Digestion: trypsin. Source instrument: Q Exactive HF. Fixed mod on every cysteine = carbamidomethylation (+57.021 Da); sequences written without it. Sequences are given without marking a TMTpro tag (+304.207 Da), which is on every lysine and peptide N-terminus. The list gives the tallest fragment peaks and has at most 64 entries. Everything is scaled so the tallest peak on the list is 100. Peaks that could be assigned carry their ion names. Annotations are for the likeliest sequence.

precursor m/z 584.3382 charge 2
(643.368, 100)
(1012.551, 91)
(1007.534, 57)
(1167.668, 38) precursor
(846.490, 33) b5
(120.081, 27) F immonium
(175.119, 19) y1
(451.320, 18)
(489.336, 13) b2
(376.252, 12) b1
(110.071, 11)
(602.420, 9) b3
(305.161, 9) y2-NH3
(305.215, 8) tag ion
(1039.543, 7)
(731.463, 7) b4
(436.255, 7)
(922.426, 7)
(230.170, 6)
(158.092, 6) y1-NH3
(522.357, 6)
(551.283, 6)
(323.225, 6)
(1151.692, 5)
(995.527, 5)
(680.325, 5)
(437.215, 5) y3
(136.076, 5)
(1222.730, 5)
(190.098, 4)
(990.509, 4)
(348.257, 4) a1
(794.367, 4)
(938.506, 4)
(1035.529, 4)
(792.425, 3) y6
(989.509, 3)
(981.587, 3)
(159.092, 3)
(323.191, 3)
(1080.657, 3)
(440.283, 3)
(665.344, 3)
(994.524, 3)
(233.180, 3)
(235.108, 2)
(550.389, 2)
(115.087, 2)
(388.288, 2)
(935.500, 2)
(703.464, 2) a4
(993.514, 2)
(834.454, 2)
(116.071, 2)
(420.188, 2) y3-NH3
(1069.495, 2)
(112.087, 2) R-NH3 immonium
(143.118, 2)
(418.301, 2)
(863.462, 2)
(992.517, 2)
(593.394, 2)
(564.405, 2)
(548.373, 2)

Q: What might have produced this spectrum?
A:
- ALLEDFR - 99%

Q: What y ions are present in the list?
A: y1, y3 and y6.

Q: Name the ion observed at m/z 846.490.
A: The peak at m/z 846.490 is b5: the first 5 residues (ALLED), charge 1+.

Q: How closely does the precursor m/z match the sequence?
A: The theoretical value, m/z 584.3383, yields a relative error of -0.1 ppm.

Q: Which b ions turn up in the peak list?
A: b1, b2, b3, b4 and b5.